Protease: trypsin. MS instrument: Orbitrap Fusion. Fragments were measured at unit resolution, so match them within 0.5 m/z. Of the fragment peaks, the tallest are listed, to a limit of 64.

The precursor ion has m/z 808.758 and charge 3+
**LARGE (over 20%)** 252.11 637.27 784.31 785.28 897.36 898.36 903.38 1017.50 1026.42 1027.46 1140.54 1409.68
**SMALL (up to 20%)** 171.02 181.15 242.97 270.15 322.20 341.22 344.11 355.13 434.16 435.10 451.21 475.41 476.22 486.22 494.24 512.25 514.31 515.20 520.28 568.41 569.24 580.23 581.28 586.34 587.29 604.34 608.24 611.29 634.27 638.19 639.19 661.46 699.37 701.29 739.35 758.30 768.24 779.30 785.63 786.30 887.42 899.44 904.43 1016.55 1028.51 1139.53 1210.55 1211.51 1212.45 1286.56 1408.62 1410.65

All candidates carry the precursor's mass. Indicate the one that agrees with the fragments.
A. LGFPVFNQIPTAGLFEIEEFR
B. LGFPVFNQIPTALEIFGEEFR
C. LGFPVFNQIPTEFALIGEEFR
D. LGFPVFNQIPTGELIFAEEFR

B, that is, LGFPVFNQIPTALEIFGEEFR. Matching b and y ions: 11 for A, 15 for B, 11 for C and 10 for D.

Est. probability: 99%
Annotated peaks:
* 322.20 = y2
* 451.21 = y3
* 580.23 = y4
* 637.27 = y5
* 784.31 = y6
* 897.36 = y7
* 1026.42 = y8
* 1139.53 = y9
* 1210.55 = y10
* 1408.62 = y12
* 171.02 = b2
* 514.31 = b5
* 661.46 = b6
* 903.38 = b8
* 1016.55 = b9
* 608.24 = b11^2
* 434.16 = y3-NH3
* 758.30 = b7-NH3
* 634.27 = b12-H2O^2
* 486.22 = a5
* 638.19 = y5+i
* 785.28 = y6+i
* 898.36 = y7+i
* 904.43 = b8+i
* 1211.51 = y10+i